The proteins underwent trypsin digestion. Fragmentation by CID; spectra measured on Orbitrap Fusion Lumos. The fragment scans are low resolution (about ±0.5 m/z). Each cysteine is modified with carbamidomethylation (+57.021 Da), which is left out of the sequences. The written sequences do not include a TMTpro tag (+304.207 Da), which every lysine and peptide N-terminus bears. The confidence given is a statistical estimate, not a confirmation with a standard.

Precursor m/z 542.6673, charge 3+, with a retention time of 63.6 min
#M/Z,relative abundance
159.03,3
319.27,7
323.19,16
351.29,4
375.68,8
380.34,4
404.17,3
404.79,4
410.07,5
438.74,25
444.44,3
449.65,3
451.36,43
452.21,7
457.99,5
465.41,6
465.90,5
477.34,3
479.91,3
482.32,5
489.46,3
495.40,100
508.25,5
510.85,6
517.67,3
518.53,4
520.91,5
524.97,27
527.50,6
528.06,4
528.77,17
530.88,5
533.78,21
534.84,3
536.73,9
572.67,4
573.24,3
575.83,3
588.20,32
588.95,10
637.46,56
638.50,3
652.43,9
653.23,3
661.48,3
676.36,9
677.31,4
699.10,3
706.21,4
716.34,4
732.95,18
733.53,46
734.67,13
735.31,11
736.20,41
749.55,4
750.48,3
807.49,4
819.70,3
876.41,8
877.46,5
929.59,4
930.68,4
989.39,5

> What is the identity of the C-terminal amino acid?
K, lysine.

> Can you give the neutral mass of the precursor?
Subtract 1.00728 from the m/z and multiply the result by 3: 1624.980 Da.

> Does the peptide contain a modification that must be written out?
No, nothing to report.

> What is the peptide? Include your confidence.
SSGGLLGLWK (0.99)

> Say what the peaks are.
m/z 451.36: y(1)
m/z 637.46: y(2)
m/z 375.68: y(3)++
m/z 807.49: y(4)
m/z 819.70: b(6)
m/z 876.41: b(7)
m/z 438.74: b(7)++
m/z 495.40: b(8)++
m/z 588.20: b(9)++
m/z 733.53: y(3)-NH3
m/z 536.73: p-H2O+++
m/z 159.03: W immonium
m/z 452.21: y(1) iso1
m/z 638.50: y(2) iso1
m/z 734.67: y(3)-NH3 iso1
m/z 877.46: b(7) iso1